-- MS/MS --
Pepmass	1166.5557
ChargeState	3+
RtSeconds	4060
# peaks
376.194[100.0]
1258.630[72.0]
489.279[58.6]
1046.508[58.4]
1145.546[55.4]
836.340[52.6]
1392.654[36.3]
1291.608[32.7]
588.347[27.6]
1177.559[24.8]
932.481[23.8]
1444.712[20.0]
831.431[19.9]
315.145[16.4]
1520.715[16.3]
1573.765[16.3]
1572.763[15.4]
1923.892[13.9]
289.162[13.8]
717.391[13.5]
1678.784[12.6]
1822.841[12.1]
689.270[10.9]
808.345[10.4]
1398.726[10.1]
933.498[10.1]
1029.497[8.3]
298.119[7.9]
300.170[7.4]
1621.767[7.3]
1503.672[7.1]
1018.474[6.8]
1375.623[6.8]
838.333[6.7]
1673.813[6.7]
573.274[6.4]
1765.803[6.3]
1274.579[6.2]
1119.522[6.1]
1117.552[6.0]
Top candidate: LYC(+57.02)DHFPLVIWQTGSGTQTNM(+15.99)NSNEVISNR
Confidence in the match: 90%
Chemical formula: C150H229N43O50S2
Error: +8.9 ppm
Cleavages seen: 13 of 29
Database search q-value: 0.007
Precursor neutral mass: 3496.645 Da
Order not fixed by the main ion series: L1-H5, P7-V9, G14-S23, N29-R30
Annotation:
376.194 y3
1258.630 b10
489.279 y4
1145.546 b9
836.340 b6
588.347 y5
1444.712 b11
831.431 y7
315.145 internal WQ
1573.765 b12 isotope
1572.763 b12
289.162 y2
717.391 y6
689.270 b5
808.345 a6
300.170 internal IW
1673.813 b13
573.274 b9^2+
1117.552 a9

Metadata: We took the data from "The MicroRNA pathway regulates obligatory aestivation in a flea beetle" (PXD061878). organism=Psylliodes chrysocephalus. The sample: material: whole body, adult females (pool of 4). The proteins were cleaved with trypsin. Acquired on Q Exactive with HCD.